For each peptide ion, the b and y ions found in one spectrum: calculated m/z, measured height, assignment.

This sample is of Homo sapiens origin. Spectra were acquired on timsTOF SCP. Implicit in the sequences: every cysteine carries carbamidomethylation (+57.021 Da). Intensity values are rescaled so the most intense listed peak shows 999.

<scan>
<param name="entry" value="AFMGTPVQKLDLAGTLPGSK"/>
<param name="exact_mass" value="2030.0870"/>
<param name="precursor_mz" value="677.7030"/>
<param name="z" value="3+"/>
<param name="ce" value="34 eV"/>
<m_z>1071.604 958.520 906.998 899.482 843.493 841.478 812.967 762.443 730.409 664.383 659.372 602.351 594.808 508.222 501.303 480.752 422.250 407.175 388.219 365.708 350.153 219.113</m_z>
<int>796 362 405 599 521 999 483 695 560 594 420 439 241 425 502 526 820 348 550 569 43 343</int>
<annotation>"y11" "y10" "y18^2" "b18^2" "y9" "y17^2" "y16^2" "y15^2" "y8" "y13^2" "y7" "y6" "b11^2" "b5" "y5" "b9^2" "y9^2" "b4" "y4" "y8^2" "b3" "b2"</annotation>
</scan>

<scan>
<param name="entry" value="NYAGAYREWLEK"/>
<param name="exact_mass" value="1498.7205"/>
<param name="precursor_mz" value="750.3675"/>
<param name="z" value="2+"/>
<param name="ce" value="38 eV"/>
<m_z>1224.580 1222.621 1151.584 1111.496 1094.563 1023.526 925.416 860.462 796.374 704.361 575.319 406.172 389.239 349.151 278.114 276.155</m_z>
<int>460 739 547 704 712 591 608 226 513 617 556 834 999 799 495 608</int>
<annotation>"b10" "y10" "y9" "b9" "y8" "y7" "b8" "y6" "b7" "y5" "y4" "b4" "y3" "b3" "b2" "y2"</annotation>
</scan>

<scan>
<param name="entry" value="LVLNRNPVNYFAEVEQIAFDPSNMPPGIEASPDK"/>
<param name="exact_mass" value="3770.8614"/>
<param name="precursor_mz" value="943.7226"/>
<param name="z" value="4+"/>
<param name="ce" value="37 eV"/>
<m_z>1010.515 943.992 913.463 879.962 816.410 815.441 765.907 759.388 720.345 701.385 592.333 571.282 505.761</m_z>
<int>913 617 648 570 382 70 86 617 593 765 749 999 937</int>
<annotation>"y10" "b16^2" "y9" "b15^2" "y8" "b14^2" "b13^2" "y7" "y14^2" "b12^2" "b10^2" "y11^2" "y10^2"</annotation>
</scan>

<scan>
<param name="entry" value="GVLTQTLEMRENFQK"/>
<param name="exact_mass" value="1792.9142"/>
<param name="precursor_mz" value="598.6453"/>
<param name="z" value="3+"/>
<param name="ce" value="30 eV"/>
<m_z>819.419 762.877 760.382 712.354 648.324 597.800 422.240</m_z>
<int>908 944 981 481 872 999 554</int>
<annotation>"y13^2" "y12^2" "b13^2" "y11^2" "y10^2" "y9^2" "y3"</annotation>
</scan>

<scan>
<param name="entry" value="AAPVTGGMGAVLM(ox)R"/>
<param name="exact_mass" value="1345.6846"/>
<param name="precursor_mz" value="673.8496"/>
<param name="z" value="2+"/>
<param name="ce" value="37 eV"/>
<m_z>1008.497 907.449 850.427 793.406 685.334 662.365 605.344 554.293 435.238 339.203 240.134</m_z>
<int>603 351 576 495 576 837 396 567 675 729 999</int>
<annotation>"y10" "y9" "y8" "y7" "b8" "y6" "y5" "b7" "y3" "b4" "b3"</annotation>
</scan>

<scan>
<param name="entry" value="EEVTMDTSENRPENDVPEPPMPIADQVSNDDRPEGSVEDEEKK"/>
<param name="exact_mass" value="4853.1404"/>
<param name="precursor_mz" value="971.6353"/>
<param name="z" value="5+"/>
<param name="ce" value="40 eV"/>
<m_z>1229.072 1199.512 1124.004 963.463 923.892 874.357 806.324 705.276 623.794 590.249 459.209 358.161 259.092</m_z>
<int>563 698 544 371 788 788 346 583 999 647 551 557 563</int>
<annotation>"y22^2" "b21^2" "y20^2" "y8" "b16^2" "b15^2" "b7" "b6" "y11^2" "b5" "b4" "b3" "b2"</annotation>
</scan>

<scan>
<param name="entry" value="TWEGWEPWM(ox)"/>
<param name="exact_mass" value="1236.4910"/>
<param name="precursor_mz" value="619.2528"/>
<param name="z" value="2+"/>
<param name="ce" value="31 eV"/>
<m_z>1072.452 950.371 886.373 789.320 660.278 578.228 474.198 449.185 417.177 352.133 288.134</m_z>
<int>669 618 598 474 958 453 433 999 639 443 876</int>
<annotation>"b8" "y7" "b7" "b6" "b5" "y4" "b4" "y3" "b3" "y2" "b2"</annotation>
</scan>

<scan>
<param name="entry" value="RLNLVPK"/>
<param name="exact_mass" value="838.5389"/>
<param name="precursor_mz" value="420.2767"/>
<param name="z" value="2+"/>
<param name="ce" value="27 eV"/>
<m_z>596.388 570.361 497.319 384.235 343.234 244.166</m_z>
<int>477 106 262 999 94 435</int>
<annotation>"b5" "y5" "b4" "b3" "y3" "y2"</annotation>
</scan>

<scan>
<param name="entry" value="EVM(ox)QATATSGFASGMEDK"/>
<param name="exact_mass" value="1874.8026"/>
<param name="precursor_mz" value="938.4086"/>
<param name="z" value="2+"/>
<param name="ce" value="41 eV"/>
<m_z>1301.568 941.403 666.276 579.244 575.249 376.154 262.140</m_z>
<int>710 355 446 999 834 685 768</int>
<annotation>"y13" "y9" "y6" "y5" "b5" "b3" "y2"</annotation>
</scan>

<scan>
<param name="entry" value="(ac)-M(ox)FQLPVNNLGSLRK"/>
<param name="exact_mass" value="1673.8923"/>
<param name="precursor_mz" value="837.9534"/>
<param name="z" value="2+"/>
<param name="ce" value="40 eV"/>
<m_z>1210.727 1097.643 901.521 578.264 560.352 465.180 303.214</m_z>
<int>563 999 700 529 854 973 640</int>
<annotation>"y11" "y10" "y8" "b4" "y5" "b3" "y2"</annotation>
</scan>

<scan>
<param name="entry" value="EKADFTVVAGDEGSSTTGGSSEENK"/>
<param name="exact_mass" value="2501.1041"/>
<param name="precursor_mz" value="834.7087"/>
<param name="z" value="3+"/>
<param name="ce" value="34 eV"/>
<m_z>1183.507 1096.475 1009.443 908.396 750.326 692.325 631.799 505.225 481.253</m_z>
<int>866 619 761 561 105 533 799 999 856</int>
<annotation>"y12" "y11" "y10" "y9" "y7" "b6" "b12^2" "y10^2" "b9^2"</annotation>
</scan>

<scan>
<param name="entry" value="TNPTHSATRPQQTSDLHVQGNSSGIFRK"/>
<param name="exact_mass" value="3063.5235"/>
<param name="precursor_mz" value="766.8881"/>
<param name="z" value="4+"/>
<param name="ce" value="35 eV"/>
<m_z>1093.575 811.880 721.897 709.326 707.420 638.289</m_z>
<int>675 289 620 407 999 606</int>
<annotation>"y10" "b15^2" "y13^2" "b7" "y6" "b6"</annotation>
</scan>

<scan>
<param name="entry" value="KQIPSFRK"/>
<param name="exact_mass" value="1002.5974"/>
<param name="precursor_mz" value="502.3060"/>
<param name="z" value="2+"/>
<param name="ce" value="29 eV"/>
<m_z>875.510 747.451 634.367 537.314 370.245</m_z>
<int>703 666 999 681 755</int>
<annotation>"y7" "y6" "y5" "y4" "b3"</annotation>
</scan>

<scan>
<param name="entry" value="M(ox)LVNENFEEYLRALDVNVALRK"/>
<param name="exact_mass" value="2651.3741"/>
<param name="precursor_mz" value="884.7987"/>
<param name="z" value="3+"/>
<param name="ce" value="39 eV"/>
<m_z>1147.100 1122.477 1025.558 968.536 914.542 813.385 799.515 717.324 700.446 684.428 603.281 549.835 487.335 474.238 360.195 261.127</m_z>
<int>169 367 617 132 330 896 500 485 389 566 250 999 367 859 867 735</int>
<annotation>"y19^2" "b9" "y17^2" "y16^2" "y8" "b13^2" "y7" "b6" "y6" "y12^2" "b5" "y10^2" "y4" "b4" "b3" "b2"</annotation>
</scan>